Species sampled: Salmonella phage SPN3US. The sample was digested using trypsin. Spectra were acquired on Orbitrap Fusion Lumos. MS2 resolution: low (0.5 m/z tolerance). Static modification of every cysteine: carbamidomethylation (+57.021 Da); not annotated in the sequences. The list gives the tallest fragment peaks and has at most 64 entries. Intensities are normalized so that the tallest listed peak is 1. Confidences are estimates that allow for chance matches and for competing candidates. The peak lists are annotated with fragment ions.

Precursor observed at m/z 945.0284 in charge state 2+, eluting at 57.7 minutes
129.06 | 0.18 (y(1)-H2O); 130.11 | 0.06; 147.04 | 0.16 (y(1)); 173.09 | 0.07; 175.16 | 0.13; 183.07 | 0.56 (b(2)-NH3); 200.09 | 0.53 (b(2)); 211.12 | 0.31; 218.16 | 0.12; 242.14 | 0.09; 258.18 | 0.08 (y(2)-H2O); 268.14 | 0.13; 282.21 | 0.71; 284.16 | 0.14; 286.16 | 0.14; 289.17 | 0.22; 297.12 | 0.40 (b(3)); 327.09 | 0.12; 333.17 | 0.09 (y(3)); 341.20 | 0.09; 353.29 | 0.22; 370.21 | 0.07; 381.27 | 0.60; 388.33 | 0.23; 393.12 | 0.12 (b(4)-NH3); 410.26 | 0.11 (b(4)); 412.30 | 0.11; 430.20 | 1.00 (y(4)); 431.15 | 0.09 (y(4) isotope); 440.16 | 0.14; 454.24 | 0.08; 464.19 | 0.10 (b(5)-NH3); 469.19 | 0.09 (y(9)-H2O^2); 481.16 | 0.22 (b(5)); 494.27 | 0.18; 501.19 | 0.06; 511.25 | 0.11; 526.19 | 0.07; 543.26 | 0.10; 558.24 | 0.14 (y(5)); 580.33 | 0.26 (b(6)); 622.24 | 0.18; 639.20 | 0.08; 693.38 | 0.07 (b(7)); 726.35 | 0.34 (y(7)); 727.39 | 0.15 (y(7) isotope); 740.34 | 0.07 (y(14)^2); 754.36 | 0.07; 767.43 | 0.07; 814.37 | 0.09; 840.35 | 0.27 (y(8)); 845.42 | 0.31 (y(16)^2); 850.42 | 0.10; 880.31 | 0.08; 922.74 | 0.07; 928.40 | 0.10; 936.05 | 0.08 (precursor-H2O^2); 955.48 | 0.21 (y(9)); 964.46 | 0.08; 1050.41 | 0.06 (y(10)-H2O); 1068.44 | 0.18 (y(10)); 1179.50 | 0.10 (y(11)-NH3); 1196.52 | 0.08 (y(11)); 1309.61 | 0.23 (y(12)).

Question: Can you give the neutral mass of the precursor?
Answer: The calculation (m/z − 1.00728) × 2 returns 1888.042 Da.

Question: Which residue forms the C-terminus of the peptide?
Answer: It is lysine (K).

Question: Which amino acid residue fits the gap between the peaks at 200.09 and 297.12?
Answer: The residue matching the gap of 97.03 is proline (P), residue mass 97.05.

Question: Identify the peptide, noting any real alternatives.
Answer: AQPIAVIQIDNPAKPGEK (99%)

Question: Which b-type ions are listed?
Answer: b2, b3, b4, b5, b6 and b7.